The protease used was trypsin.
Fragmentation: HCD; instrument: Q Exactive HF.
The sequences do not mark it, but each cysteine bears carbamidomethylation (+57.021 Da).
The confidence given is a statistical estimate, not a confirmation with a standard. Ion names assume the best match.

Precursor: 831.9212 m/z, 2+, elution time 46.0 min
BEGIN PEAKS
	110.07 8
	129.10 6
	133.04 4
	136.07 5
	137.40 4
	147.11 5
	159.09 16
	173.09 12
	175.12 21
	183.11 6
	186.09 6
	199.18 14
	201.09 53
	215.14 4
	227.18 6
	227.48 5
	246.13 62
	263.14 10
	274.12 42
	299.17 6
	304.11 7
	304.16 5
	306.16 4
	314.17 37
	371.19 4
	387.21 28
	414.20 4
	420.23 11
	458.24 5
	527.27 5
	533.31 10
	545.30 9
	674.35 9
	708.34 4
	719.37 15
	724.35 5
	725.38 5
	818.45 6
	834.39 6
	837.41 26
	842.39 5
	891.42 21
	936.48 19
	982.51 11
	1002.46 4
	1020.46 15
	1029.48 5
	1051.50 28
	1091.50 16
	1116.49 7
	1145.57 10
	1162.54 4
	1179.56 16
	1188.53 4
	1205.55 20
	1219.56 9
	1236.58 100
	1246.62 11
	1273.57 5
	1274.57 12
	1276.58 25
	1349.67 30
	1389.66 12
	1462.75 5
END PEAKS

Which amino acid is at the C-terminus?
R, that is, arginine.

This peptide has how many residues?
Number of residues: 14.

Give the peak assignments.
y1 (175.12) | y2 (304.16) | y4 (545.30) | y5 (674.35) | y6 (837.41) | y7 (936.48) | y8 (1051.50) | y9 (1179.56) | y10 (1236.58) | y11 (1349.67) | y12 (1462.75) | b2 (201.09) | b3 (314.17) | y9-NH3 (1162.54) | y10-NH3 (1219.56) | a2 (173.09) | int(GQ) (186.09) | int(II-CO) (199.18) | int(II) (227.18) | int(VY) (263.14) | int(IGQ) (299.17) | int(EQL) (371.19) | int(IGQD) (414.20) | imm(Y) (136.07)

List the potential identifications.
AEIIGQDVYEQLER (prob. 99%)
Apparently also in the isolation window: CLLANAEGDGELCIK (2+), giving y1 (147.11) | b2 (274.12) | b3 (387.21) | y3 (420.23) | b4 (458.24) | y4 (533.31) | y6 (719.37) | y8 (891.42) | y9 (1020.46) | y10 (1091.50) | y11 (1205.55) | y12 (1276.58) | y13 (1389.66)